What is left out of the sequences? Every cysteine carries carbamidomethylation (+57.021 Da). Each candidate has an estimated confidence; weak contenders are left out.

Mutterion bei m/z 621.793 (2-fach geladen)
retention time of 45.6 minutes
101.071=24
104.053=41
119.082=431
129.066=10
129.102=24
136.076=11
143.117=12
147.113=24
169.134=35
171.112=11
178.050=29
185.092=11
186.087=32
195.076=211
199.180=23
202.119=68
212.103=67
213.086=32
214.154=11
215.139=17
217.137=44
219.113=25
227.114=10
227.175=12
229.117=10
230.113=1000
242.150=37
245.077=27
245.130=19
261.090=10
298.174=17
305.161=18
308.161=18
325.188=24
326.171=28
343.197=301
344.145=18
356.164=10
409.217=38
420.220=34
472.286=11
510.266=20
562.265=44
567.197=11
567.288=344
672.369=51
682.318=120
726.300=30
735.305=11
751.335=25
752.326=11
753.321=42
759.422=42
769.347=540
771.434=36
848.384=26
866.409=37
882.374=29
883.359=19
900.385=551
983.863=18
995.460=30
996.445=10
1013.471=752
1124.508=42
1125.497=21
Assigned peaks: 230.113 [b2]; 1013.471 [y9]; 900.385 [y8]; 769.347 [y7]; 567.288 [y5]; 343.197 [b3]; 682.318 [y6]; 202.119 [a2]; 212.103 [b2-H2O]; 562.265 [y10-H2O++]; 217.137 [internal LM-CO]; 1124.508 [y10-NH3]; 104.053 [imm M]; 409.217 [y3]; 242.150 [internal QL]; 213.086 [b2-NH3]; 995.460 [y9-H2O]; 882.374 [y8-H2O]; 326.171 [b3-NH3]; 751.335 [y7-H2O]; 325.188 [b3-H2O]; 101.071 [imm Q]; 510.266 [y4]; 245.130 [internal LM]; 883.359 [y8-NH3]; 305.161 [y2-NH3]; 214.154 [internal QL-CO]; 752.326 [y7-NH3]; 996.445 [y9-NH3]
Possible sequences:
1. TQLMSDGTSRF (99%)
Mods: none
Molecular formula: C51H83N15O19S
Intensity explained: 75%
Bond coverage: 7 of 10
Residues the ladder does not order: T1-Q2, S9-F11

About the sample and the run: Organism of origin: Homo sapiens. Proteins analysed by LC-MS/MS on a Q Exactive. Fragmented by HCD.